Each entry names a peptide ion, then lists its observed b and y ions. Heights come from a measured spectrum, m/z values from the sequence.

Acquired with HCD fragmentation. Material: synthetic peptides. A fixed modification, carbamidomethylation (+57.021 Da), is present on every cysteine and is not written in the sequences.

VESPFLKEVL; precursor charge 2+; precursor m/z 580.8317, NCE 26
(132.102,277) <y1>
(229.118,1000) <b2>
(231.170,109) <y2>
(316.150,437) <b3>
(374.734,40) <y6^2>
(401.229,76) <b7^2>
(423.260,389) <y7^2>
(465.750,109) <b8^2>
(466.776,626) <y8^2>
(488.308,134) <y4>
(515.284,118) <b9^2>
(531.297,39) <y9^2>
(560.271,27) <b5>
(601.392,96) <y5>
(673.356,72) <b6>
(748.460,117) <y6>
(801.451,409) <b7>
(845.513,734) <y7>
(930.493,344) <b8>
(932.545,924) <y8>
(1029.562,333) <b9>
(1061.588,122) <y9>

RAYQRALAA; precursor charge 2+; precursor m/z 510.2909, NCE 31
(161.092,726) <y2>
(338.188,683) <b5^2>
(373.706,288) <b6^2>
(430.248,409) <b7^2>
(465.767,577) <b8^2>
(519.267,233) <b4>
(792.436,574) <y7>
(863.473,1000) <y8>

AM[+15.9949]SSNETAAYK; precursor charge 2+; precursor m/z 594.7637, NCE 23
(147.113,79) <y1>
(219.080,433) <b2>
(306.112,104) <b3>
(310.176,107) <y2>
(381.213,69) <y3>
(393.144,22) <b4>
(452.250,44) <y4>
(485.727,13) <y9^2>
(507.187,17) <b5>
(553.298,76) <y5>
(559.245,191) <y10^2>
(636.229,25) <b6>
(682.341,46) <y6>
(737.277,14) <b7>
(796.384,98) <y7>
(808.314,23) <b8>
(879.351,35) <b9>
(883.416,155) <y8>
(970.448,1000) <y9>
(1042.415,29) <b10>
(1117.483,4) <y10>

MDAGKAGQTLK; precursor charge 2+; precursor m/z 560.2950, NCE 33
(147.113,329) <y1>
(247.075,574) <b2>
(260.197,129) <y2>
(318.112,182) <b3>
(361.245,87) <y3>
(373.232,82) <y7^2>
(375.133,63) <b4>
(380.176,10) <b8^2>
(401.743,164) <y8^2>
(430.700,42) <b9^2>
(437.261,1000) <y9^2>
(489.303,20) <y4>
(494.775,542) <y10^2>
(503.228,63) <b5>
(546.325,281) <y5>
(574.265,78) <b6>
(617.362,651) <y6>
(631.287,16) <b7>
(745.457,120) <y7>
(759.345,34) <b8>
(802.478,325) <y8>
(860.393,90) <b9>
(873.515,265) <y9>
(973.477,55) <b10>
(988.542,206) <y10>

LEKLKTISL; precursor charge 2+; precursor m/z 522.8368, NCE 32
(132.102,857) <y1>
(219.134,1000) <y2>
(243.134,523) <b2>
(357.231,34) <b6^2>
(371.229,170) <b3>
(401.773,454) <y7^2>
(413.773,72) <b7^2>
(433.266,42) <y4>
(457.289,376) <b8^2>
(466.295,443) <y8^2>
(484.313,282) <b4>
(561.361,360) <y5>
(612.408,114) <b5>
(674.445,516) <y6>
(713.456,257) <b6>
(802.540,969) <y7>
(826.540,240) <b7>
(931.582,272) <y8>

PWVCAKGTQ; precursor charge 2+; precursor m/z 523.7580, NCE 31
(147.076,193) <y1>
(248.124,43) <y2>
(284.139,1000) <b2>
(305.146,29) <y3>
(382.192,4) <y7^2>
(383.208,147) <b3>
(433.241,197) <y4>
(450.723,30) <b8^2>
(475.232,44) <y8^2>
(504.278,186) <y5>
(543.238,47) <b4>
(614.276,50) <b5>
(664.308,542) <y6>
(742.370,33) <b6>
(763.377,807) <y7>
(799.392,22) <b7>
(900.440,40) <b8>
(949.456,248) <y8>